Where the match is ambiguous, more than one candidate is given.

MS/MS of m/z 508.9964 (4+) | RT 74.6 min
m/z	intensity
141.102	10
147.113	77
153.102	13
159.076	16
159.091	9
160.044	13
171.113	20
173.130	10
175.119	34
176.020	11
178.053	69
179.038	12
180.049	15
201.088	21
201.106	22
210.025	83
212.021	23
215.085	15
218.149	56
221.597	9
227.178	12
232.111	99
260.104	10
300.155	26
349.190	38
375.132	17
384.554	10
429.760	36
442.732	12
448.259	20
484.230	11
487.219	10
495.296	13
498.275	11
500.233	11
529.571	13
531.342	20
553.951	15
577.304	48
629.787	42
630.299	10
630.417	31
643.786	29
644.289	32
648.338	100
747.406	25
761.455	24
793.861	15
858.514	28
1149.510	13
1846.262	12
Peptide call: C[Carbamidomethyl]VDKREEMTHVAEVMAK (99%)
Modified residues: carbamidomethylation on C1
Molecular formula: C83H141N25O28S3
Theoretical neutral mass: 2031.9540 Da
Backbone bonds with an ion: 10 of 16
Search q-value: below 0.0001
Taxon: Leishmania tarentolae
Measured neutral mass: 2031.956 Da
Stretches of unproven order: C1-V2, K4-T9
Marked peaks: 147.113: y1; 171.113: internal VA; 201.088: internal AE; 218.149: y2; 232.111: a2; 260.104: b2; 300.155: internal VAE; 349.190: y3; 375.132: b3; 442.732: y8++; 448.259: y4; 577.304: y5; 643.786: b10++; 644.289: b10++ isotope; 648.338: y6; 747.406: y7; 1149.510: b9

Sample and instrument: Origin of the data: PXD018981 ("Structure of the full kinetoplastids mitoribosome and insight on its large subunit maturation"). The study covers Leishmania tarentolae and Trypanosoma cruzi cruzi. Proteolysis: trypsin. Spectra were acquired by HCD fragmentation; the instrument was Q Exactive.